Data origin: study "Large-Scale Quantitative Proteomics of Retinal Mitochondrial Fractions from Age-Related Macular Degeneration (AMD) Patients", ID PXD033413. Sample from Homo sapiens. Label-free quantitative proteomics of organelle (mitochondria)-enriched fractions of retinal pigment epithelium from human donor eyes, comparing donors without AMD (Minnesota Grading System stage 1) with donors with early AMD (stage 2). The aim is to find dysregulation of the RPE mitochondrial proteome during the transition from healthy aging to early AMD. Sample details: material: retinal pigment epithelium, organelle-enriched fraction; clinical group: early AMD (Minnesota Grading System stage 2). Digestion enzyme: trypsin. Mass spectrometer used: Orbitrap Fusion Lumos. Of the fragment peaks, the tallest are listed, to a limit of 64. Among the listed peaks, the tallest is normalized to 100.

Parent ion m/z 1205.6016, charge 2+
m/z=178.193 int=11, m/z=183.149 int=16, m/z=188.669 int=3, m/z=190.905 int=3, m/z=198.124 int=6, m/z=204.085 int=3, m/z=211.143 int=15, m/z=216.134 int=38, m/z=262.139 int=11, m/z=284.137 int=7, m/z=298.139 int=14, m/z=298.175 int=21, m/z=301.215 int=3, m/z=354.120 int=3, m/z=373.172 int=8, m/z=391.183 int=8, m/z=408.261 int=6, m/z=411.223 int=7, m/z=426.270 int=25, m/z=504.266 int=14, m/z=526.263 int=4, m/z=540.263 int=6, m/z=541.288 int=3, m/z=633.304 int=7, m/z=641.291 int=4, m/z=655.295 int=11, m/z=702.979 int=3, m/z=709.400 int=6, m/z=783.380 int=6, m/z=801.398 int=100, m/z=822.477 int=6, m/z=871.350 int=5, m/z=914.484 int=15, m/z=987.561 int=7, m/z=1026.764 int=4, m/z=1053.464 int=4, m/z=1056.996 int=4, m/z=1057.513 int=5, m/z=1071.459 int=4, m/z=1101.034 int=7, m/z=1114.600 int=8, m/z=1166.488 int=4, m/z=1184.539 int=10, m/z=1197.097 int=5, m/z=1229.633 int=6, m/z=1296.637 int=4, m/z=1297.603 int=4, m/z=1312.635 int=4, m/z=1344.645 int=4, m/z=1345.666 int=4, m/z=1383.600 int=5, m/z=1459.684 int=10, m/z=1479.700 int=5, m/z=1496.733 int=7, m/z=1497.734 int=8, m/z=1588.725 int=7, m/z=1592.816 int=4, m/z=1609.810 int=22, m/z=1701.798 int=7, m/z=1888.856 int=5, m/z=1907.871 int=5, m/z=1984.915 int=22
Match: PLSKPWLEDDDSLLPAEIEDK, firm
Elemental formula: C108H168N24O38
Matched intensity: 80%
Backbone bonds with an ion: 15 of 20
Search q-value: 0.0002
Taxon: Homo sapiens
Observed mass: 2409.189 Da
Peptide ends: one end was not made by the enzyme
Residues the ladder does not order: P1-L2, P5-W6, S12-L13, P15-A16, D20-K21
Annotation:
a2 183.15
internal-SK-H2O 198.12
b2 211.14
internal-SK 216.13
y2 262.14
internal-PW 284.14
internal-PAE 298.14
b3 298.18
y3-H2O 373.17
y3 391.18
b4-H2O 408.26
internal-LPAE 411.22
b4 426.27
y4 504.27
internal-PWLE 526.26
internal-PAEIE 540.26
y5 633.30
internal-PWLED 641.29
internal-PAEIED 655.30
b6 709.40
y7-H2O 783.38
y7 801.40
b7 822.48
y8 914.48
y10 1114.60
precursor-NH3^2 1197.10
y11 1229.63
y12 1344.65
y13 1459.68
b13-NH3 1479.70
b13 1496.73
b13+i 1497.73
y14 1588.73
b14 1609.81
y15 1701.80
y17 1984.92